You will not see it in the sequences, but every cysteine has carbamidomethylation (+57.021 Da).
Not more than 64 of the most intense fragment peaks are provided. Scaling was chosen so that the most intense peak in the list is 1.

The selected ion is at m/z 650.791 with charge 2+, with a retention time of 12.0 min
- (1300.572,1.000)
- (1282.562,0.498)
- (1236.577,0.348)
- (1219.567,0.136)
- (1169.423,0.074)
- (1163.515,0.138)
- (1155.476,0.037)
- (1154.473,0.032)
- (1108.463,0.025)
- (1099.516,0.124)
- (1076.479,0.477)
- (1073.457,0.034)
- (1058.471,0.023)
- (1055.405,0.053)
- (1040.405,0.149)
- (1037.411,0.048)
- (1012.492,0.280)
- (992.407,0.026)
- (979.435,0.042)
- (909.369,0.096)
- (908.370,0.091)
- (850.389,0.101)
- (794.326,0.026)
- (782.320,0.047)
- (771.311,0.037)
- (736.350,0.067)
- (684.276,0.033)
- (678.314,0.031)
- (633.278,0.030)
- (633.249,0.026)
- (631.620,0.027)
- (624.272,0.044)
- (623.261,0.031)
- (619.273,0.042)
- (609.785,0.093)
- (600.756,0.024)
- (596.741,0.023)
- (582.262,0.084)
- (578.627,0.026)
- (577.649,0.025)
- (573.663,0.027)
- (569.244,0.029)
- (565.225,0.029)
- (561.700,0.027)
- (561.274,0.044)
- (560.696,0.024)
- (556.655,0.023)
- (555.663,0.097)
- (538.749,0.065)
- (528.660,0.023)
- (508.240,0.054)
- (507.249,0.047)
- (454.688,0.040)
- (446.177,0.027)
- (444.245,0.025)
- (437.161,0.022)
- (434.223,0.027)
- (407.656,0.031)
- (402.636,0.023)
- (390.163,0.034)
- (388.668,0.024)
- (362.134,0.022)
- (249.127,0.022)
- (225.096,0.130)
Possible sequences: {"HSPENLDDM(+15.99)VK": "confident"}
Formula: C53H85N15O21S
Monoisotopic mass: 1299.5765 Da
Matched intensity: 57%
Backbone bonds with an ion: 10 of 10
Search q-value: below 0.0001
From protein: Complex I assembly factor ACAD9, mitochondrial (ACAD9, A0A3Q1MP25)
Taxon: Bos taurus
Precursor neutral mass: 1299.567 Da
Order not shown by the fragments: none
Peak identities:
- (1300.572,1.000) [p]
- (1282.562,0.498) [?]
- (1236.577,0.348) [?]
- (1219.567,0.136) [?]
- (1169.423,0.074) [?]
- (1163.515,0.138) [y10]
- (1155.476,0.037) [b10 13C]
- (1154.473,0.032) [b10]
- (1108.463,0.025) [?]
- (1099.516,0.124) [y10-CH4SO]
- (1076.479,0.477) [y9]
- (1073.457,0.034) [?]
- (1058.471,0.023) [y9-H2O]
- (1055.405,0.053) [b9]
- (1040.405,0.149) [?]
- (1037.411,0.048) [?]
- (1012.492,0.280) [y9-CH4SO]
- (992.407,0.026) [?]
- (979.435,0.042) [y8]
- (909.369,0.096) [b8 13C]
- (908.370,0.091) [b8]
- (850.389,0.101) [y7]
- (794.326,0.026) [?]
- (782.320,0.047) [?]
- (771.311,0.037) [?]
- (736.350,0.067) [y6]
- (684.276,0.033) [internal PENLDD]
- (678.314,0.031) [b6]
- (633.278,0.030) [?]
- (633.249,0.026) [?]
- (631.620,0.027) [?]
- (624.272,0.044) [?]
- (623.261,0.031) [y5]
- (619.273,0.042) [?]
- (609.785,0.093) [?]
- (600.756,0.024) [?]
- (596.741,0.023) [?]
- (582.262,0.084) [y10^2]
- (578.627,0.026) [?]
- (577.649,0.025) [?]
- (573.663,0.027) [?]
- (569.244,0.029) [?]
- (565.225,0.029) [b5]
- (561.700,0.027) [?]
- (561.274,0.044) [?]
- (560.696,0.024) [?]
- (556.655,0.023) [?]
- (555.663,0.097) [?]
- (538.749,0.065) [y9^2]
- (528.660,0.023) [?]
- (508.240,0.054) [y4]
- (507.249,0.047) [?]
- (454.688,0.040) [b8^2]
- (446.177,0.027) [b8-NH3^2]
- (444.245,0.025) [y4-CH4SO]
- (437.161,0.022) [?]
- (434.223,0.027) [?]
- (407.656,0.031) [?]
- (402.636,0.023) [?]
- (390.163,0.034) [?]
- (388.668,0.024) [?]
- (362.134,0.022) [internal DM(+15.99)V]
- (249.127,0.022) [?]
- (225.096,0.130) [b2]

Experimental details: Origin (species): Bos taurus. Experimental condition: material: pool of 4 embryos; time: 4-6 cell stage. The proteins were cleaved with trypsin. Data acquired on timsTOF.